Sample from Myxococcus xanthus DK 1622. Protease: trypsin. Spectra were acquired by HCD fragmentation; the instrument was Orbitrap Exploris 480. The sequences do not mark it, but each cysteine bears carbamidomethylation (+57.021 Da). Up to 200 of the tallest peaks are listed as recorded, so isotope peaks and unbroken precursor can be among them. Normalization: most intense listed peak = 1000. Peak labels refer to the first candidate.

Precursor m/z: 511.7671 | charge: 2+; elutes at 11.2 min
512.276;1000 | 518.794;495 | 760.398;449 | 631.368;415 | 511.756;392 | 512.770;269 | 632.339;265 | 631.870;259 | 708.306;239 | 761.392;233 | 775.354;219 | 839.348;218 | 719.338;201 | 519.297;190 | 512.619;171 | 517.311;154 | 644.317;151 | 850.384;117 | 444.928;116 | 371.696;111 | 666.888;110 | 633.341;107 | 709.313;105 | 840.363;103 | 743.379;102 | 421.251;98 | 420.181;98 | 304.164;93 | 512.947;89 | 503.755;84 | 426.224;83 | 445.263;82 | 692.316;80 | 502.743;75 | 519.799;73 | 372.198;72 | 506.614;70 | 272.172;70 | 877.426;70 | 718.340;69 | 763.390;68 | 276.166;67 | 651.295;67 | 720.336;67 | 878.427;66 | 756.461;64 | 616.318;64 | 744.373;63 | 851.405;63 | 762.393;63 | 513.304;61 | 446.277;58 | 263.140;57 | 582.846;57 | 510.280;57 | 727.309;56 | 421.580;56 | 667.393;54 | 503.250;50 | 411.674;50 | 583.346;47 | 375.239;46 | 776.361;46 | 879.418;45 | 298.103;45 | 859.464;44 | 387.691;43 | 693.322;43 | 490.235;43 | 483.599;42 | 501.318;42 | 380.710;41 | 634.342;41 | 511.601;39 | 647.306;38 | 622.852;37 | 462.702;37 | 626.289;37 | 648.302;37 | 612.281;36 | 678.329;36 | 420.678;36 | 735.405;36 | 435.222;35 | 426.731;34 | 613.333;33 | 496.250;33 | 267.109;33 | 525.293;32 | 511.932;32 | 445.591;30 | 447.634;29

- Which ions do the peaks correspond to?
  y2 = 276.166, y3 = 375.239, y4 = 446.277, y5 = 517.311, y6 = 632.339, y7 = 760.398, y8 = 859.464, b2 = 263.140, y7-NH3 = 743.379, y7-H2O++ = 371.696, y7-H2O++ 13C = 372.198, y6 13C = 633.341, y6 13C2 = 634.342

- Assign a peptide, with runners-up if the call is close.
  YVQDAAVTR [secure]

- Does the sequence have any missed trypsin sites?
  No missed sites.